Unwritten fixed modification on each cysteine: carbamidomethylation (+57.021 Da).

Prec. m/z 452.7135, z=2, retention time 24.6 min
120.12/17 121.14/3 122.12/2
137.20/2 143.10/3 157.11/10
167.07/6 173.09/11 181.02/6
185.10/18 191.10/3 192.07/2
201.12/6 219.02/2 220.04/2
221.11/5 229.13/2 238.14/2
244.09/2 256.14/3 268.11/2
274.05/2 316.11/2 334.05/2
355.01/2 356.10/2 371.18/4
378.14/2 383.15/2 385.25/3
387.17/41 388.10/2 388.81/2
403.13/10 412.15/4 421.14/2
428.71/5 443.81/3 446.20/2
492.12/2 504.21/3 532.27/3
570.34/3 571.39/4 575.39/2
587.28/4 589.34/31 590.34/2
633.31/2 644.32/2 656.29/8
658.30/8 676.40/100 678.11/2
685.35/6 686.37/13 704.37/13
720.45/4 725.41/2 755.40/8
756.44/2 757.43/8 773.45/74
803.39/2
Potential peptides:
1) MPSGEFAR[Label:13C(6)15N(4)]	99%
Modifications: a heavy SILAC label on R8 | Elemental formula: C32[13C]6H59N7[15N]4O12S | Share of listed intensity explained: 66% | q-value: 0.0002 | Protein: Proliferating cell nuclear antigen (PCNA, P12004) | Organism: Homo sapiens | Neutral mass: 903.412 Da | Stretches of unproven order: none
Identified fragments:
120.12,imm. F
185.10,y1+
201.12,a2+
229.13,b2+
256.14,y2+
316.11,b3+
385.25,y3-H2O+
387.17,y7++
403.13,y3+
532.27,y4+
571.39,y5-H2O+
589.34,y5+
590.34,y5+ isotope
658.30,y6-H2O+
676.40,y6+
720.45,b7+
755.40,y7-H2O+
773.45,y7+

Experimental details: The biological material was derived from Homo sapiens. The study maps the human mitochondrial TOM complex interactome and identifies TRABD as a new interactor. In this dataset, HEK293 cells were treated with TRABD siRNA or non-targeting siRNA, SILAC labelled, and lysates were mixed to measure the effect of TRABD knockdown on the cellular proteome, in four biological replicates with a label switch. Sample conditions: strain: HEK293 Flp-In T-REx; material: whole cell lysate; medium: SILAC DMEM high glucose with 10% dialyzed FBS; time: 72 h after siRNA transfection; silac mix: TRABD siRNA versus non-targeting siRNA. Digestion protease: trypsin. Which instrument and fragmentation? Orbitrap Ascend and HCD. MS2 resolution: low (0.5 m/z tolerance).